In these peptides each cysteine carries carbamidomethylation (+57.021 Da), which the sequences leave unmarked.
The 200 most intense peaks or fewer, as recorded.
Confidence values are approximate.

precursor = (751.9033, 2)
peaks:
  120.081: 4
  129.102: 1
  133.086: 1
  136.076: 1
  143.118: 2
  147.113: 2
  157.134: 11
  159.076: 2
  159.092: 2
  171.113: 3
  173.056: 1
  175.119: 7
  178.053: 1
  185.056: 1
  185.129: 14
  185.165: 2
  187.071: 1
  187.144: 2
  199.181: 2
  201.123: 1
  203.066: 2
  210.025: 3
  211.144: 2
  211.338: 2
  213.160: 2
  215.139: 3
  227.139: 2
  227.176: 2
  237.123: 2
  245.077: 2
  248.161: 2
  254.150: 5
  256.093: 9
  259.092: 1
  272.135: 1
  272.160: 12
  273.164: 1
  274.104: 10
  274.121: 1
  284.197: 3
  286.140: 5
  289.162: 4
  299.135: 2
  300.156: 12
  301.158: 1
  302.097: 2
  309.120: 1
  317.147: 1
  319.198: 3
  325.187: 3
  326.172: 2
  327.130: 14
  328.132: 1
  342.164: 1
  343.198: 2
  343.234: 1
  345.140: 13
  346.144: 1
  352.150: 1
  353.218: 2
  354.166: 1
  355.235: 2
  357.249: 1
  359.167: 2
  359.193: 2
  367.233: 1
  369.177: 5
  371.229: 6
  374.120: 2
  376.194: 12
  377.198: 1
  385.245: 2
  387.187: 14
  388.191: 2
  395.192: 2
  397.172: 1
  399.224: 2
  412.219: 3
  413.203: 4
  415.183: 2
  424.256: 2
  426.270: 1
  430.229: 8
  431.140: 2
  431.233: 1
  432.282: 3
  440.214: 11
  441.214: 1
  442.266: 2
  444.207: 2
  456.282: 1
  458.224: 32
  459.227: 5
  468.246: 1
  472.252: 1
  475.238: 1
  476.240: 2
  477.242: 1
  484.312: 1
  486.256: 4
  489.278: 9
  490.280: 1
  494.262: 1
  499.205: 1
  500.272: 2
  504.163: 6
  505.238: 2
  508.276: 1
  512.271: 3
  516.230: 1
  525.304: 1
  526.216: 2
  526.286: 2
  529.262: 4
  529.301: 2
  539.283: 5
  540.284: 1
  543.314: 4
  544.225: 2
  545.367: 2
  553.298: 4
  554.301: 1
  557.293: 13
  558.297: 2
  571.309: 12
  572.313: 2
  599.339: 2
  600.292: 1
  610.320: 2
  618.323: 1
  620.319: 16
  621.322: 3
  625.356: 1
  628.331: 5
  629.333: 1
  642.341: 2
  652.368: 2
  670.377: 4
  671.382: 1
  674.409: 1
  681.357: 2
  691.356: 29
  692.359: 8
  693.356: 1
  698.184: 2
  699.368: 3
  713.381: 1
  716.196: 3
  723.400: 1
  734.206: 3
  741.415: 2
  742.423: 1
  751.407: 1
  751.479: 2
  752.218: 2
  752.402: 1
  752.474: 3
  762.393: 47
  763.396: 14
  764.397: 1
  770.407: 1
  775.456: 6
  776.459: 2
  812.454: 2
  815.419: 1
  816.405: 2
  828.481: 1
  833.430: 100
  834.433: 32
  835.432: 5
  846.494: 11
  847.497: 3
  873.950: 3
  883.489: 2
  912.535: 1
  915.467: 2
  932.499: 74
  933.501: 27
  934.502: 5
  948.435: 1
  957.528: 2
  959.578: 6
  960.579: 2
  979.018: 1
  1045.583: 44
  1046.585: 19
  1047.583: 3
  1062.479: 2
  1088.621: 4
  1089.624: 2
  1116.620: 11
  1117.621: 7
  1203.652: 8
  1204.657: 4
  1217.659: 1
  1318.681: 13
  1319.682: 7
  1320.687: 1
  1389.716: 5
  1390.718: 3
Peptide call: IADSALVAAAMLSNR
Confidence: 99%
Elemental formula: C63H111N19O21S
Calculated monoisotopic mass: 1501.7923 Da
Error: -0.1 ppm
Cleavages seen: 14 of 14
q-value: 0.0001
Protein match: Chaperone protein ClpB 2 (clpB2, P74361)
Position in protein: 367-381
Taxon: Synechocystis sp.
Neutral mass: 1501.792 Da
Peaks accounted for:
y1 175.119
y2 289.162
y3 376.194
y4 489.278
y5 620.319
y6 691.356
y7 762.393
y8 833.430
y9 932.499
y10 1045.583
y11 1116.620
y12 1203.652
y13 1318.681
y14 1389.716
b2 185.129
b3 300.156
b4 387.187
b5 458.224
b6 571.309
b7 670.377
b8 741.415
b9 812.454
b10 883.489
y2-NH3 272.135
y3-NH3 359.167
y4-NH3 472.252
y8-H2O 815.419
y8-NH3 816.405
y9-NH3 915.467
b4-H2O 369.177
b5-H2O 440.214
b6-H2O 553.298
b7-H2O 652.368
b8-H2O 723.400
a2 157.134
a3 272.160
a4 359.193
a5 430.229
a6 543.314
internal SA 159.076
internal DS-H2O 185.056
internal LV-CO 185.165
internal AD 187.071
internal LS 201.123
internal DS 203.066
internal LV 213.160
internal ADS-H2O 256.093
internal ADS 274.104
internal AAM 274.121
internal ALV 284.197
internal ADSA 345.140
internal ALVA 355.235
internal SALV 371.229
a3 isotope 273.164
b3 isotope 301.158
internal ADSA isotope 346.144
y3 isotope 377.198
b4 isotope 388.191
a5 isotope 431.233
b5-H2O isotope 441.214
b5 isotope 459.227
y4 isotope 490.280
b6-H2O isotope 554.301
b6 isotope 572.313
y5 isotope 621.322
b7 isotope 671.382
y6 isotope 692.359
y6 2nd isotope 693.356
b8 isotope 742.423
y7 isotope 763.396
y7 2nd isotope 764.397
y8 isotope 834.433
y8 2nd isotope 835.432
y9 isotope 933.501
y9 2nd isotope 934.502
y10 isotope 1046.585
y10 2nd isotope 1047.583
y11 isotope 1117.621
y12 isotope 1204.657
y13 isotope 1319.682
y13 2nd isotope 1320.687
y14 isotope 1390.718
Probably co-isolated: LGDEELATEILATK, charge 2, m/z 751.90; its peaks: y1 147.113, b2 171.113, y2 248.161, b3 286.140, y3 319.198, b4 415.183, y4 432.282, b5 544.225, y5 545.367, y6 674.409, y7 775.456, y8 846.494, y9 959.578, y10 1088.621, y11 1217.659

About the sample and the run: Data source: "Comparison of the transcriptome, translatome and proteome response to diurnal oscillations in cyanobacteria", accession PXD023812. organism=Synechocystis sp. PCC 6803 substr. GT-I. Experimental condition: strain: PCC 6803 substrain GT-I; material: cells; medium: BG-11; setting: turbidostat photobioreactor, artificial day-night light regime, 7% CO2. The protein sample was treated with trypsin for digestion. Fragment spectra were generated by HCD and measured on Q Exactive HF.